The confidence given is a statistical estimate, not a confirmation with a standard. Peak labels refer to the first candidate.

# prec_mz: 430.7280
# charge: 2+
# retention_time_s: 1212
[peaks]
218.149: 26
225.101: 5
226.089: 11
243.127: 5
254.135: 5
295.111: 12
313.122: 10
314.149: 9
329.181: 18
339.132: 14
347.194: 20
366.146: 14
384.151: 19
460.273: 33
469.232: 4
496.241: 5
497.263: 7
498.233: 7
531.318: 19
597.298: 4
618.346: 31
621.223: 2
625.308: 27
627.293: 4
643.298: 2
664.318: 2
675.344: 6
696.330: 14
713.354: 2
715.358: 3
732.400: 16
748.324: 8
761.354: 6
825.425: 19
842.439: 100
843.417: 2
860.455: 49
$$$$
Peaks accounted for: 218.149 -> y2+, 225.101 -> b2-H2O+, 329.181 -> y3-H2O+, 347.194 -> y3+, 384.151 -> b4-NH3+, 460.273 -> y4+, 531.318 -> y5+, 618.346 -> y6+, 643.298 -> b6+, 696.330 -> b7-H2O+, 715.358 -> y7-NH3+, 732.400 -> y7+
Likeliest peptide: QNSALEAK - firm
Modifications: none; Calculated mass: 859.4399 Da; Intensity explained: 38%; Cleavages seen: 6 of 7; Neutral mass: 859.441 Da; Order not shown by the fragments: A7-K8

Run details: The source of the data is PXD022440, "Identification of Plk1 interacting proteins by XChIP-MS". The sample material stems from Xenopus laevis. Sample details: material: chromatin immunoprecipitate from sperm nuclei replicated in egg extract; extract: formaldehyde cross-linked chromatin immunoprecipitation, in-gel tryptic digest. Cleaved with trypsin. Run on TripleTOF 4600.